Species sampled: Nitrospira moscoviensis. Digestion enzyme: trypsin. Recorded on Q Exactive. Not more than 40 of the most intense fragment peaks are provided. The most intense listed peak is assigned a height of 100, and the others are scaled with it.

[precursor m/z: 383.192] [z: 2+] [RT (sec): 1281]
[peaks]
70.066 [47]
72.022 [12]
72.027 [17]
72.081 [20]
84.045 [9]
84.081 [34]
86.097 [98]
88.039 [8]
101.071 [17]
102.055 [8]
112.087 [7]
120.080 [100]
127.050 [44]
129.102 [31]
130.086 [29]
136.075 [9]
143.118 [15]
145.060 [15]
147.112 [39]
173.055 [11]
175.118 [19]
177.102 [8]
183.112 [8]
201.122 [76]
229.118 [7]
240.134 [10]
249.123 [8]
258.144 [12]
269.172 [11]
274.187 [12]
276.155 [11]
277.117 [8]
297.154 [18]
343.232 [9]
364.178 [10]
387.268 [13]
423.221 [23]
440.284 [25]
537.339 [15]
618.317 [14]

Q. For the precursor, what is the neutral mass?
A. Using (m/z − 1.00728) × 2, the mass is 764.369 Da.

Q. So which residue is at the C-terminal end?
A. Lysine (K).

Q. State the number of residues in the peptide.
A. Its length is 7 residues.

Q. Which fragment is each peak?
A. {"147.112": "y1 +K", "276.155": "y2 +E", "423.221": "y3 +F", "173.055": "b2 +GD", "129.102": "y1-H2O", "130.086": "y1-NH3", "258.144": "y2-H2O", "145.060": "a2", "84.045": "imm E-H2O", "84.081": "imm K-NH3", "86.097": "imm L/I", "88.039": "imm D", "102.055": "imm E", "120.080": "imm F"}

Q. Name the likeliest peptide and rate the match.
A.
1. GDGIFEK (0.98)